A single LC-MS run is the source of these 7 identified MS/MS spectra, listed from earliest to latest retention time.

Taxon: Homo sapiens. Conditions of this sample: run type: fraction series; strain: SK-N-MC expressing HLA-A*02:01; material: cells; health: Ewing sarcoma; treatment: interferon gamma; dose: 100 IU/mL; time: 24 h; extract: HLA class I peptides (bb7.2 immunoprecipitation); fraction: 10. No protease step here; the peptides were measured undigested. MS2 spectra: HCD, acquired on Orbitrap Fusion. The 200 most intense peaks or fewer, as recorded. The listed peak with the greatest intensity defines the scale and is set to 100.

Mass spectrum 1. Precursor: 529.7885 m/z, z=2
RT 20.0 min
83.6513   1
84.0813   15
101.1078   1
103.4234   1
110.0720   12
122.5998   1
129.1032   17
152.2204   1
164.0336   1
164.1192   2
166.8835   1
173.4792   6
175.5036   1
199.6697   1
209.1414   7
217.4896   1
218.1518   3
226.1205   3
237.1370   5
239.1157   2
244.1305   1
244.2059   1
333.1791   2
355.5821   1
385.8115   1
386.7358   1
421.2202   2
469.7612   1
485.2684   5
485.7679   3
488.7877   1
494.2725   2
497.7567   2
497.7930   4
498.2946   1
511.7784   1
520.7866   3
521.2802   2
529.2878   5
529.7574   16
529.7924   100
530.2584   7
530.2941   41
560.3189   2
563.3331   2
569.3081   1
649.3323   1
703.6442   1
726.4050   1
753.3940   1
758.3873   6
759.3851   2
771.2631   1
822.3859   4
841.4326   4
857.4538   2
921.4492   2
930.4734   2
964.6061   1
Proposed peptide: KLM[Oxidation]THVDKA
Est. probability: 0.85
Next best: other (prob. 0.15)
Bonds covered: 5 of 8
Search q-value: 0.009
Order not shown by the fragments: L2-T4, H5-V6
Fragment annotation:
y2	218.1518
y3	333.1791
y5	569.3081
y8	930.4734
b6	726.4050
b7	841.4326
b7²⁺	421.2202
b8²⁺	485.2684
y7-CH4SO	753.3940
b5-CH4SO	563.3331
a1	101.1078
prec-CH4SO²⁺	497.7930
prec-H2O²⁺	520.7866
prec-NH3²⁺	521.2802
prec²⁺	529.7924
imm(K-NH3)	84.0813
imm(H)	110.0720
b8²⁺ M+1	485.7679
prec-CH4SO²⁺ M+1	498.2946
prec²⁺ M+1	530.2941

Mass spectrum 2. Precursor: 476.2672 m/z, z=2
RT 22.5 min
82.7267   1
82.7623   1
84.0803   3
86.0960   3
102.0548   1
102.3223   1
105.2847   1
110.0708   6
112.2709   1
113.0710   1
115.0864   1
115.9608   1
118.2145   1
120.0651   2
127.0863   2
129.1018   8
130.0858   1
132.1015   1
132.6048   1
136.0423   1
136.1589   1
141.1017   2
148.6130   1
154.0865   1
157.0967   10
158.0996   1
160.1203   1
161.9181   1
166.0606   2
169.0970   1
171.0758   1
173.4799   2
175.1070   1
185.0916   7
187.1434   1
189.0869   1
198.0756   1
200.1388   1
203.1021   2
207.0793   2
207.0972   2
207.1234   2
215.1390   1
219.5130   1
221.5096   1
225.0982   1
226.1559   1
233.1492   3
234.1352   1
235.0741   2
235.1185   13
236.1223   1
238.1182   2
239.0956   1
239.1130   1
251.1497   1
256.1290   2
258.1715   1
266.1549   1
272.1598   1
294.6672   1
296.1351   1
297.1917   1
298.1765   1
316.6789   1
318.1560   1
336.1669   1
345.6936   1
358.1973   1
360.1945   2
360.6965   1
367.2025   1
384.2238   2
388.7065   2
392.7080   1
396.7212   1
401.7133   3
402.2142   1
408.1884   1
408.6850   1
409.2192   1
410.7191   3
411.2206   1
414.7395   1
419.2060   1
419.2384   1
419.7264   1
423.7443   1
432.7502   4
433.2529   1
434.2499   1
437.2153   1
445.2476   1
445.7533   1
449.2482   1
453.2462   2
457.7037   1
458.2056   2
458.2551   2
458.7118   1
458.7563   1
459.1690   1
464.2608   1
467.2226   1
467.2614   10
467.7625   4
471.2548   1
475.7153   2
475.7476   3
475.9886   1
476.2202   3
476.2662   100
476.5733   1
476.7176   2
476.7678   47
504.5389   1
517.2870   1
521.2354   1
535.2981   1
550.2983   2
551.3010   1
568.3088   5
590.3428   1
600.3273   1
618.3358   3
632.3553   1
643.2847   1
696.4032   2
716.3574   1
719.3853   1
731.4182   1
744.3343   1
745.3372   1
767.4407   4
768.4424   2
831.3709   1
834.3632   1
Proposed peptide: SPAKPHTTL
Est. probability: 0.98
Bonds covered: 8 of 8
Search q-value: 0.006
Order not shown by the fragments: none
Fragment annotation:
y1	132.1015
y2	233.1492
y4	471.2548
y5	568.3088
y6	696.4032
y7	767.4407
y8²⁺	432.7502
b2	185.0916
b3	256.1290
b4	384.2238
b6	618.3358
b7	719.3853
b7²⁺	360.1945
b8²⁺	410.7191
y2-H2O	215.1390
y4-H2O	453.2462
y5-H2O	550.2983
y8-H2O²⁺	423.7443
b3-H2O	238.1182
b6-H2O	600.3273
b8-H2O²⁺	401.7133
a2	157.0967
a6	590.3428
prec-H2O²⁺	467.2614
prec²⁺	476.2662
internal-PA-CO	141.1017
internal-PA	169.0970
internal-TT-CO	175.1070
internal-AK	200.1388
internal-TT	203.1021
internal-PH-CO	207.1234
internal-KP	226.1559
internal-PH	235.1185
internal-HT	239.1130
internal-PAK	297.1917
internal-PHT-H2O	318.1560
internal-PHT	336.1669
internal-AKPH	434.2499
internal-PHTT	437.2153
internal-KPHT	464.2608
internal-PAKPHT	632.3553
imm(K-NH3)	84.0803
imm(L/I)	86.0960
imm(H)	110.0708
a2 M+1	158.0996
internal-PH M+1	236.1223
b7²⁺ M+1	360.6965
b8-H2O²⁺ M+1	402.2142
b8²⁺ M+1	411.2206
y8²⁺ M+1	433.2529
prec-H2O²⁺ M+1	467.7625
prec²⁺ M+1	476.7678
y5-H2O M+1	551.3010
y7 M+1	768.4424

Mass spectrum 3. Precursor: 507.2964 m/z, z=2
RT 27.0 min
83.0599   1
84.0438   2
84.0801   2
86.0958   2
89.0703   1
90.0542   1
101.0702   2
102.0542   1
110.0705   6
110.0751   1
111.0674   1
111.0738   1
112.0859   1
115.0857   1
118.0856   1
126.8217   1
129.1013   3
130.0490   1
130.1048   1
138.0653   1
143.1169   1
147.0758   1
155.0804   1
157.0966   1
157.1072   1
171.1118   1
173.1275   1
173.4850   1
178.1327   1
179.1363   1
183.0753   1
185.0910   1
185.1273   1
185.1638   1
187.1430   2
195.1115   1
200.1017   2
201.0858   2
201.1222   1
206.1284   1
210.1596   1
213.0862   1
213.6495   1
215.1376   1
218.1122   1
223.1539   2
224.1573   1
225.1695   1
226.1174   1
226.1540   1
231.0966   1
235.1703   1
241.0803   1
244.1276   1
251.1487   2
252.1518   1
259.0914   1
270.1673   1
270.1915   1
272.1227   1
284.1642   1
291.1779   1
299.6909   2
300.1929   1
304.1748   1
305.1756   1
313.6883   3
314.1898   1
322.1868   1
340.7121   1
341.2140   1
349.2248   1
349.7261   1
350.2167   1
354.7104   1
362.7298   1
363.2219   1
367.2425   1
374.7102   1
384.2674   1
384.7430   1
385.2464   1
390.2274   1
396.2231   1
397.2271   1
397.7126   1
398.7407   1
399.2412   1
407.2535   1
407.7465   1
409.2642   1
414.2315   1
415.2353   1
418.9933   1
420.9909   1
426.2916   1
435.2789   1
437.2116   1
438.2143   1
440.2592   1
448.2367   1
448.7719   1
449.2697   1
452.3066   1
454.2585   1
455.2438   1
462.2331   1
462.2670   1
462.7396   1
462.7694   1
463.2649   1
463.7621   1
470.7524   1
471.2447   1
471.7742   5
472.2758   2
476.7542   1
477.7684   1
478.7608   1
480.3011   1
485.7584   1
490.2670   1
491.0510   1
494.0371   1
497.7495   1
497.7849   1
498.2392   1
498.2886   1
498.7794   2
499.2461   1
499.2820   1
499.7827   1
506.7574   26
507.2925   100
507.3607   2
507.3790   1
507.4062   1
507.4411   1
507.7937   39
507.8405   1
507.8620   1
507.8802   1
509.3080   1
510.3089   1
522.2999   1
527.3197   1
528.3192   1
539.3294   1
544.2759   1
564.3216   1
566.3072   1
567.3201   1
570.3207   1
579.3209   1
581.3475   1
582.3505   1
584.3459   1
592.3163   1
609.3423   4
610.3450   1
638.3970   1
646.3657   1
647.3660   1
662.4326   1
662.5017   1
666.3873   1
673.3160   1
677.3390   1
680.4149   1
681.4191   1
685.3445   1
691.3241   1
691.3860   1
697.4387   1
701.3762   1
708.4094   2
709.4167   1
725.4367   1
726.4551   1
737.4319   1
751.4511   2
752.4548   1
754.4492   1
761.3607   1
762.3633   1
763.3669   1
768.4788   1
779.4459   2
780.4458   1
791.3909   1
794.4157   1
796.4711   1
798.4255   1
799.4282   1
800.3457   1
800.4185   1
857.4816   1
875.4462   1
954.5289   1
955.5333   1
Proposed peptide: RLRAEVAQA
Est. probability: 0.90
Bonds covered: 7 of 8
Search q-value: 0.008
Order not shown by the fragments: A4-E5
Fragment annotation:
y1	90.0542
y2	218.1122
y8	857.4816
b2	270.1915
b3	426.2916
b5²⁺	313.6883
b6	725.4367
b6²⁺	363.2219
b7	796.4711
b7²⁺	398.7407
b8²⁺	462.7694
y2-H2O	200.1017
y2-NH3	201.0858
y3-NH3	272.1227
y5-H2O	499.2461
b3-NH3	409.2642
b4-NH3	480.3011
b5-NH3	609.3423
b5-NH3²⁺	305.1756
b6-NH3	708.4094
b6-NH3²⁺	354.7104
b7-NH3	779.4459
b7-NH3²⁺	390.2274
b8-NH3²⁺	454.2585
a6	697.4387
a7	768.4788
prec-H2O²⁺	498.2886
prec-NH3²⁺	498.7794
prec²⁺	507.2925
imm(E-H2O)	84.0438
imm(L/I)	86.0958
imm(Q)	101.0702
imm(E)	102.0542
imm(R-NH3)	112.0859
b5²⁺ M+1	314.1898
b7²⁺ M+1	399.2412
prec-NH3²⁺ M+1	499.2820
prec-NH3²⁺ M+2	499.7827
b5-NH3 M+1	610.3450
b6-NH3 M+1	709.4167
b7-NH3 M+1	780.4458

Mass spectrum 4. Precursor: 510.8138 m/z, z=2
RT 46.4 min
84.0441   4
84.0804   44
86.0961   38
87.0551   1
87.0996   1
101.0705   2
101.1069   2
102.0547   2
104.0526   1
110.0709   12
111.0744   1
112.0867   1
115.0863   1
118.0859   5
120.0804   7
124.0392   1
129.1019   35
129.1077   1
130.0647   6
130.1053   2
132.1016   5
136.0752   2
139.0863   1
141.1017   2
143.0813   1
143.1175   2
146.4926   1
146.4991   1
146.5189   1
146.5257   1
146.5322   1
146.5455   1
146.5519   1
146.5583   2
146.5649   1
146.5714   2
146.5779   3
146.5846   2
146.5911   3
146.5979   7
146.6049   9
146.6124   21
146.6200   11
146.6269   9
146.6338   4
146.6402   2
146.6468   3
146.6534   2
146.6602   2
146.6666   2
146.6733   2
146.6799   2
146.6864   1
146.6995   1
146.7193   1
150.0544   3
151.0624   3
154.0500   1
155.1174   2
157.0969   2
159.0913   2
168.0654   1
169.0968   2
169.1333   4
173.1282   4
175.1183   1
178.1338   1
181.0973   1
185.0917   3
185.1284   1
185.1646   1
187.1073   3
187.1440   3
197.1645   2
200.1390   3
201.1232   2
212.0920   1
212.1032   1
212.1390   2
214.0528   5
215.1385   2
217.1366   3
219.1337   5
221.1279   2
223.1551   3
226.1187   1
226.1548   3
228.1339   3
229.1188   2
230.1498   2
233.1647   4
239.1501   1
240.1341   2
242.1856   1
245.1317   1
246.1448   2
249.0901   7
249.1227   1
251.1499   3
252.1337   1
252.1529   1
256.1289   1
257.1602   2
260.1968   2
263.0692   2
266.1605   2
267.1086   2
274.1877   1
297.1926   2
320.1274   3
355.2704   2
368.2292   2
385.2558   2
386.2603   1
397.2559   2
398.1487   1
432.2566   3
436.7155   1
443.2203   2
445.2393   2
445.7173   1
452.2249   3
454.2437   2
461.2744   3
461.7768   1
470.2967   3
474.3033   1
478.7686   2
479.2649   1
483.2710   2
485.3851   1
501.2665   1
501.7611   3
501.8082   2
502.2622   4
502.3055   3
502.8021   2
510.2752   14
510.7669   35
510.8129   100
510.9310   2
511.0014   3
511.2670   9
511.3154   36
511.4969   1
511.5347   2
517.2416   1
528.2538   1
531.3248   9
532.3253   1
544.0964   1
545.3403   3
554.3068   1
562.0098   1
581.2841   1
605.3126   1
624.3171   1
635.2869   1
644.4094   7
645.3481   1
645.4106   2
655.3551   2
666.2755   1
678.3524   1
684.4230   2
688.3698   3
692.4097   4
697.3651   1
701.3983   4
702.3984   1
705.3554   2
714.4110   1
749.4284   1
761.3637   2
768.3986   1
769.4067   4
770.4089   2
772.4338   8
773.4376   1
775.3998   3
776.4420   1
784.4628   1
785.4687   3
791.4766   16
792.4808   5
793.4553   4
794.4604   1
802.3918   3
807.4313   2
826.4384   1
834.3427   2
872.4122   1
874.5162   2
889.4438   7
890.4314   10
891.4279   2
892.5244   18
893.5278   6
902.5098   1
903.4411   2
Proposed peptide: KTFIGTVRV
Est. probability: 0.95
Bonds covered: 7 of 8
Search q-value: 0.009
Order not shown by the fragments: T6-V7
Fragment annotation:
y1	118.0859
y2	274.1877
y4	474.3033
y5	531.3248
y6	644.4094
y7	791.4766
y8	892.5244
b2	230.1498
y2-NH3	257.1602
y8-H2O	874.5162
b2-H2O	212.1390
a1	101.1069
prec-H2O²⁺	501.8082
prec-NH3²⁺	502.3055
prec²⁺	510.8129
imm(K-NH3)	84.0804
imm(L/I)	86.0961
imm(R-NH3)	112.0867
imm(F)	120.0804
imm(L/I) M+1	87.0996
y5 M+1	532.3253
y6 M+1	645.4106
y7 M+1	792.4808
y8 M+1	893.5278

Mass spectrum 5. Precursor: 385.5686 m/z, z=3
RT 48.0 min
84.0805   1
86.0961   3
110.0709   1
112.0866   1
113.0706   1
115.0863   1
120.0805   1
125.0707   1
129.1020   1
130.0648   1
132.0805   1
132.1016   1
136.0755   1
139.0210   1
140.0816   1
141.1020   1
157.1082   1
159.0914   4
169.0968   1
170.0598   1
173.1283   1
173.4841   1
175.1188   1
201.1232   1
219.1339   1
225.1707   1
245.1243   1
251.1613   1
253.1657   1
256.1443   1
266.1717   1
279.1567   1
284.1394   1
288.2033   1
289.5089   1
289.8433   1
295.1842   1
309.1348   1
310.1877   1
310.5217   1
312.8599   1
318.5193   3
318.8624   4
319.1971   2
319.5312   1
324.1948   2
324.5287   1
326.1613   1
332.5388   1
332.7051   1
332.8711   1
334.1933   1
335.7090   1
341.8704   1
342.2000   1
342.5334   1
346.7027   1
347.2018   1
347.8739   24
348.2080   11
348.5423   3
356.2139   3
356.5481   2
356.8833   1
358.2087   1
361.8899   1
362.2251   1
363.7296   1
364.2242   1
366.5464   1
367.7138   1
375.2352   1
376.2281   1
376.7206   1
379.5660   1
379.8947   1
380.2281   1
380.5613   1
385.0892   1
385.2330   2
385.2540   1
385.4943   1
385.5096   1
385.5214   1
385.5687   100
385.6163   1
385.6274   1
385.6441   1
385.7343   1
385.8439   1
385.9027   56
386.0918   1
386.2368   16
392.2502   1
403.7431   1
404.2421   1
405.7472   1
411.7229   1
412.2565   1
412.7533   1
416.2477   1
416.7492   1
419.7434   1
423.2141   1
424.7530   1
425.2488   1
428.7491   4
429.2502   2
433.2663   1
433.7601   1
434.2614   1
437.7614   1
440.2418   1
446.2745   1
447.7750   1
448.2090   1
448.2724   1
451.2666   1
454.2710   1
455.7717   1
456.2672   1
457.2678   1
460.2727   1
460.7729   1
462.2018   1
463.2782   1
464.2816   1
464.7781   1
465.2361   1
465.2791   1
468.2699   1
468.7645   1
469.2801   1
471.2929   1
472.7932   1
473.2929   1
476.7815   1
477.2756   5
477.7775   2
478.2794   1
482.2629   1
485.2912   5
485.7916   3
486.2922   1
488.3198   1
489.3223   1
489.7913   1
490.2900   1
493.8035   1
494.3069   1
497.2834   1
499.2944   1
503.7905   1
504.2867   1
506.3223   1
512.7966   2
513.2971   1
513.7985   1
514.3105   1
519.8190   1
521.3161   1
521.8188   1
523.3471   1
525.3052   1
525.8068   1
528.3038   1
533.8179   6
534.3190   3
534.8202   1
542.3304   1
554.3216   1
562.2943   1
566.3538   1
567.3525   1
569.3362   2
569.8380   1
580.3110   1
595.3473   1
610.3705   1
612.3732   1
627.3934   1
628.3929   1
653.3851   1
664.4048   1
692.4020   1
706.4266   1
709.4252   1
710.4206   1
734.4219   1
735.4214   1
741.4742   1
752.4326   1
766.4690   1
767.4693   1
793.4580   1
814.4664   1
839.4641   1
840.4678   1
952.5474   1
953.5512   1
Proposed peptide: APWRRLRSL
Est. probability: 0.95
Bonds covered: 7 of 8
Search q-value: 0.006
Order not shown by the fragments: W3-R4
Fragment annotation:
y1	132.1016
y2	219.1339
y3	375.2352
y4	488.3198
y7²⁺	493.8035
y8²⁺	542.3304
y8³⁺	361.8899
b2	169.0968
b4²⁺	256.1443
b5²⁺	334.1933
y2-H2O	201.1232
y3-NH3	358.2087
y4-NH3	471.2929
y5-NH3	627.3934
y6-NH3²⁺	392.2502
y7-NH3²⁺	485.2912
y8-NH3²⁺	533.8179
b7-NH3²⁺	460.2727
b8-NH3²⁺	503.7905
a2	141.1020
prec-H2O³⁺	379.5660
prec-NH3³⁺	379.8947
prec³⁺	385.5687
internal-PWR	440.2418
internal-WRRL	612.3732
internal-PWRRL	709.4252
imm(L/I)	86.0961
imm(R-NH3)	112.0866
imm(W)	159.0914
y8³⁺ M+1	362.2251
prec-NH3³⁺ M+1	380.2281
prec-NH3³⁺ M+2	380.5613
b7-NH3²⁺ M+1	460.7729
y7-NH3²⁺ M+1	485.7916
y7-NH3²⁺ M+2	486.2922
y4 M+1	489.3223
y7²⁺ M+1	494.3069
y8-NH3²⁺ M+1	534.3190
y8-NH3²⁺ M+2	534.8202
y5-NH3 M+1	628.3929

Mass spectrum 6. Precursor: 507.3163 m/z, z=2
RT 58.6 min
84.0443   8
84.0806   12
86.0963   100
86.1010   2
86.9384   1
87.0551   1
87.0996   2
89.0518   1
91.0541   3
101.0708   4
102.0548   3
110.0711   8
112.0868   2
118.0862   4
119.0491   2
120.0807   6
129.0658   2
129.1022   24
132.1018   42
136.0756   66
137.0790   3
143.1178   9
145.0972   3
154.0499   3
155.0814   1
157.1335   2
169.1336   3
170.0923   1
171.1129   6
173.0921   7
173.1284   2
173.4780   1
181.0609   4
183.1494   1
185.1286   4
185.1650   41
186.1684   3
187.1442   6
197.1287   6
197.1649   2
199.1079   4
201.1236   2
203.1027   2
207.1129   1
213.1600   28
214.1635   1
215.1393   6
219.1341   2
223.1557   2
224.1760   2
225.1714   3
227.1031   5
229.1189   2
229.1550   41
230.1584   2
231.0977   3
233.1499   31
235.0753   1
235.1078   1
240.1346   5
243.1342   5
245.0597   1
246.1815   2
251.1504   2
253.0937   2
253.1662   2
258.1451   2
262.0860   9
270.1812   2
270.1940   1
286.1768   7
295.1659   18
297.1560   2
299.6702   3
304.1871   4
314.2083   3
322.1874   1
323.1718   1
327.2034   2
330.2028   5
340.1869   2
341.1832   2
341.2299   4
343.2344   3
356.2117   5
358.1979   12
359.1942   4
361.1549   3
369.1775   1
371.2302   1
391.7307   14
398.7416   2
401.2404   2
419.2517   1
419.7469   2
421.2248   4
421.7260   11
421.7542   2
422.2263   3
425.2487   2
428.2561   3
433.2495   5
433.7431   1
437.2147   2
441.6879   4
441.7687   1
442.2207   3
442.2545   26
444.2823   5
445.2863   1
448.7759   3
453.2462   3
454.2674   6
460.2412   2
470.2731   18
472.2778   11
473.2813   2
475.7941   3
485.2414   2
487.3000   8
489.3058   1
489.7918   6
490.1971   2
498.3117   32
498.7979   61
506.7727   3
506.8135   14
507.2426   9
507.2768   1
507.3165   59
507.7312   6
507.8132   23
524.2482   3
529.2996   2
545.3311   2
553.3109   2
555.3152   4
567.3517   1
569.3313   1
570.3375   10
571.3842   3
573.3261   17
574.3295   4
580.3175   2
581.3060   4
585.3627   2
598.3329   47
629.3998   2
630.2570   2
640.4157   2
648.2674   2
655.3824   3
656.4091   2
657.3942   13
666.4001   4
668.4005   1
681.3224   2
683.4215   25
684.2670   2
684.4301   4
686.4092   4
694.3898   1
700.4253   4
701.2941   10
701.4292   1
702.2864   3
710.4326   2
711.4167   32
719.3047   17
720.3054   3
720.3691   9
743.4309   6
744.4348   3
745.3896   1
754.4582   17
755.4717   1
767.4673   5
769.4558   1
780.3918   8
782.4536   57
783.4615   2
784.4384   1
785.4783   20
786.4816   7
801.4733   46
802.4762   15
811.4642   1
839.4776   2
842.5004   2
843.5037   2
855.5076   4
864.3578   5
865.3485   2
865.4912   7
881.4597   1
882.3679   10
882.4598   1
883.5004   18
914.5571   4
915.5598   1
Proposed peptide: VLTEKITPL
Est. probability: 0.98
Bonds covered: 8 of 8
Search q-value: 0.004
Order not shown by the fragments: none
Fragment annotation:
y1	132.1018
y2	229.1550
y3	330.2028
y5	571.3842
y6	700.4253
y7	801.4733
y7²⁺	401.2404
y8	914.5571
b2	213.1600
b3	314.2083
b5²⁺	286.1768
b7	785.4783
b8²⁺	441.7687
y8-H2O²⁺	448.7759
b7-H2O	767.4673
a2	185.1650
prec-H2O²⁺	498.3117
prec-NH3²⁺	498.7979
prec²⁺	507.3165
internal-TEK-H2O	341.1832
internal-KIT	343.2344
internal-TEK	359.1942
internal-EKI	371.2302
internal-LTEK	472.2778
imm(E-H2O)	84.0443
imm(K-NH3)	84.0806
imm(L/I)	86.0963
imm(E)	102.0548
a2 M+1	186.1684
b2 M+1	214.1635
y2 M+1	230.1584
internal-LTEK M+1	473.2813
prec²⁺ M+1	507.8132
y6 M+1	701.4292
b7 M+1	786.4816
y7 M+1	802.4762
y8 M+1	915.5598

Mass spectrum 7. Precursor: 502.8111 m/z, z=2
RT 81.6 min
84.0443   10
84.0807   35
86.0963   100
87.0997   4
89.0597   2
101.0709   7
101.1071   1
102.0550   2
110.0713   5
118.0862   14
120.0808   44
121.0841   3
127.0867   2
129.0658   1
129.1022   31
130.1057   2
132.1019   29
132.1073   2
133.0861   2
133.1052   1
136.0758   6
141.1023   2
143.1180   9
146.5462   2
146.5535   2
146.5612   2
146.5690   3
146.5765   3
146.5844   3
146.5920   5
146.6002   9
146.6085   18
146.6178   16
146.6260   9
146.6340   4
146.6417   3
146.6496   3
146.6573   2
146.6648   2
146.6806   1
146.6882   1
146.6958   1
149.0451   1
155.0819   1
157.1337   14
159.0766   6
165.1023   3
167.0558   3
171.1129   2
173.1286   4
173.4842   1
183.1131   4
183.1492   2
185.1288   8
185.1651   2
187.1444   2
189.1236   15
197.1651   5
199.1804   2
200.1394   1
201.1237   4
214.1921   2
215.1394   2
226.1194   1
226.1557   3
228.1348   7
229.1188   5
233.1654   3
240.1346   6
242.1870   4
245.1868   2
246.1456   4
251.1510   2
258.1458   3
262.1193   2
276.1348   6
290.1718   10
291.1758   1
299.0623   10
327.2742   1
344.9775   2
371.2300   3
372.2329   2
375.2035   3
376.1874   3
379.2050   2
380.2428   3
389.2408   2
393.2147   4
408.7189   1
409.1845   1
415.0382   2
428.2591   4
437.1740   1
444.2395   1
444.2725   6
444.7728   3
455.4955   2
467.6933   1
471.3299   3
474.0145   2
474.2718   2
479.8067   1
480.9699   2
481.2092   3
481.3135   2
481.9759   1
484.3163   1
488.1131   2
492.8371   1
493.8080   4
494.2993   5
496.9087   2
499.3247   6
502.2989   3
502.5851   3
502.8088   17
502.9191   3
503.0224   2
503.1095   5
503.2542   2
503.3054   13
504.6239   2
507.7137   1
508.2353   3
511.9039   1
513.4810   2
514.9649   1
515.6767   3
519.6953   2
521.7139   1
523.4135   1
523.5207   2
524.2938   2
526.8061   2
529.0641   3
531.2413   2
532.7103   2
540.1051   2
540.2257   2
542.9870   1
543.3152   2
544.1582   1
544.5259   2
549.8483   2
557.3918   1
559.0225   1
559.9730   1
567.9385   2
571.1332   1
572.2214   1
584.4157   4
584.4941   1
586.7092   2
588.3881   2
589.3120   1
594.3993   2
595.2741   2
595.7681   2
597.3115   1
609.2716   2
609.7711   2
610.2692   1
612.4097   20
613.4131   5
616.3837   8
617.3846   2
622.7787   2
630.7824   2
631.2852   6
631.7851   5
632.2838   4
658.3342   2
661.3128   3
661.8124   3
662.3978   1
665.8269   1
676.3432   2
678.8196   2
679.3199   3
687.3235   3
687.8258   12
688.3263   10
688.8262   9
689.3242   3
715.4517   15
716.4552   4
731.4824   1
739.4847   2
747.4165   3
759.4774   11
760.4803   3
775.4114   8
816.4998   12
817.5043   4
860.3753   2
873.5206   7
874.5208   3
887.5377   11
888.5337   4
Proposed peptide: KLNFIVTGL
Est. probability: 0.85
Next best: other (prob. 0.15)
Bonds covered: 5 of 8
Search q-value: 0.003
Order not shown by the fragments: K1-L2, N3-I5
Fragment annotation:
y1	132.1019
y2	189.1236
y3	290.1718
y4	389.2408
b2	242.1870
b5	616.3837
b6	715.4517
b7	816.4998
b8	873.5206
y2-H2O	171.1129
y4-H2O	371.2300
y5-H2O	484.3163
b8-H2O²⁺	428.2591
a1	101.1071
a2	214.1921
a5	588.3881
prec-H2O²⁺	493.8080
prec-NH3²⁺	494.2993
prec²⁺	502.8088
internal-VTG-H2O	240.1346
internal-VTG	258.1458
internal-LNF	375.2035
internal-NFIV	474.2718
imm(K-NH3)	84.0807
imm(L/I)	86.0963
imm(F)	120.0808
imm(L/I) M+1	87.0997
imm(F) M+1	121.0841
y1 M+1	133.1052
y3 M+1	291.1758
y4-H2O M+1	372.2329
b5 M+1	617.3846
b6 M+1	716.4552
b7 M+1	817.5043
b8 M+1	874.5208
Likely also present: KIGSIIFQV (2+), giving y1 118.0862, y2 246.1456, y3 393.2147, b5 499.3247, b6 612.4097, b7 759.4774, b8 887.5377